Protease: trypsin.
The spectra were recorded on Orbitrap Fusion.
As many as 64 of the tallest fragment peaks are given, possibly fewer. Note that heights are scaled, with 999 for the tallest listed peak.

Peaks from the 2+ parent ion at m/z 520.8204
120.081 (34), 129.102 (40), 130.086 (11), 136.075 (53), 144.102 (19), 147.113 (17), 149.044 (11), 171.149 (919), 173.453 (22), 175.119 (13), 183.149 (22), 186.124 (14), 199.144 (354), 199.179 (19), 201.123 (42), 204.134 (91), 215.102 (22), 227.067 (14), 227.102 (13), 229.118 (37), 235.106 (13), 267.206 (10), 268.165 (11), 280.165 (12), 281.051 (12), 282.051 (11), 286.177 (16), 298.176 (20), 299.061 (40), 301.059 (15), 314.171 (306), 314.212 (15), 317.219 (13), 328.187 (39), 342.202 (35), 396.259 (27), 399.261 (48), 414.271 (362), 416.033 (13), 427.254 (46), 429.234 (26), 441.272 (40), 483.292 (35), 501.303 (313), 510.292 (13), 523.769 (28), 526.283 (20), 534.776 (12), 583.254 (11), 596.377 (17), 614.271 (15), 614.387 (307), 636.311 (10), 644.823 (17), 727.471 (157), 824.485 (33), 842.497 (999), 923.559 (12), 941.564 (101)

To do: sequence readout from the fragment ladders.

The neutral mass calculated from the precursor m/z 520.8204 and charge 2+ is 1039.626 Da.

y series (read from the C-terminus; start 19.018, water plus a proton):
y1 147.113: +128.095 = K
y2 204.134: +57.021 = G
y3 317.219: +113.085 = L/I
y4 414.271: +97.052 = P
y5 501.303: +87.032 = S
y6 614.387: +113.084 = L/I
y7 727.471: +113.084 = L/I
y8 842.497: +115.026 = D
y9 941.564: +99.067 = V
The whole peptide (MH+) lies 99.07 above the last y ion, matching V

Series: b; read from: N-terminus; start: a proton (1.007):
b2 199.144: +198.137 = possibly V + V
b3 314.171: +115.027 = D
b4 427.254: +113.083 = L/I

The sequence assigned to this spectrum is VVDLLSPIGK, and its computed mass is 1039.628 Da. Telling L from I takes more than these masses.

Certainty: very strong, 99%
Fragment annotation: 147.113 = y1; 204.134 = y2; 317.219 = y3; 414.271 = y4; 501.303 = y5; 614.387 = y6; 727.471 = y7; 842.497 = y8; 941.564 = y9; 199.144 = b2; 314.171 = b3; 427.254 = b4; 129.102 = y1-H2O; 130.086 = y1-NH3; 186.124 = y2-H2O; 396.259 = y4-H2O; 483.292 = y5-H2O; 596.377 = y6-H2O; 824.485 = y8-H2O; 923.559 = y9-H2O; 171.149 = a2; 286.177 = a3; 399.261 = a4; 201.123 = int LS; 215.102 = int VD; 229.118 = int DL; 268.165 = int PIG; 280.165 = int LSP-H2O; 298.176 = int LSP; 328.187 = int VDL; 342.202 = int DLL; 429.234 = int DLLS; 441.272 = int VDLL